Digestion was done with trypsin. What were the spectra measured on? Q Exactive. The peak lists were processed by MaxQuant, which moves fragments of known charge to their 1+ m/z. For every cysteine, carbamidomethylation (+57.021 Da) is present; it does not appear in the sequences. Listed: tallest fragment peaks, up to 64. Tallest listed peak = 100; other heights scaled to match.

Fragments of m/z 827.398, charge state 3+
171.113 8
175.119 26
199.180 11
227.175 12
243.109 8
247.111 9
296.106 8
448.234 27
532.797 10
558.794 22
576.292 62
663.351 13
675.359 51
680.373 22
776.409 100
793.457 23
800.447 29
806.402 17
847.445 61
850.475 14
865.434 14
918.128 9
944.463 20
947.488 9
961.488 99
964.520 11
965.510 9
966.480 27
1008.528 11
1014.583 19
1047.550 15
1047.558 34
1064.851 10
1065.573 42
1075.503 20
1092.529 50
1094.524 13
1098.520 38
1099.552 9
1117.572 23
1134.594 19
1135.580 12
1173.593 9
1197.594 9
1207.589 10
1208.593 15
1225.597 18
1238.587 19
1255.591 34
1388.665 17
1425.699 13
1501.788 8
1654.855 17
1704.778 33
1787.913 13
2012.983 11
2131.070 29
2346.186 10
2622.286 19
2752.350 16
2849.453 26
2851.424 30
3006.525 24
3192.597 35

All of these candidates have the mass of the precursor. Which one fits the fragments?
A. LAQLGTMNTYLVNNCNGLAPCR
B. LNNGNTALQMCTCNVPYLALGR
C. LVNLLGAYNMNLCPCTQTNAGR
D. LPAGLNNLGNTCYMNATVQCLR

D; LPAGLNNLGNTCYMNATVQCLR. Matched b and y fragment ions: 1 for A, 1 for B, 1 for C and 17 for D.

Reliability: 98%
Ion assignments: 171.11 = int(GL) | 175.12 = y1+ | 448.23 = y3+ | 576.29 = y4+ | 663.35 = b7-NH3+ | 675.36 = y5+ | 680.37 = b7+ | 776.41 = y6+ | 793.46 = b8+ | 847.45 = y7+ | 850.48 = b9+ | 944.46 = y8-NH3+ | 947.49 = b10-NH3+ | 961.49 = y8+ | 964.52 = b10+ | 1047.56 = b11-H2O+ | 1065.57 = b11+ | 1075.50 = y9-NH3+ | 1092.53 = y9+ | 1207.59 = b12-H2O+ | 1225.60 = b12+ | 1255.59 = y10+ | 1388.67 = b13+ | 1704.78 = b16+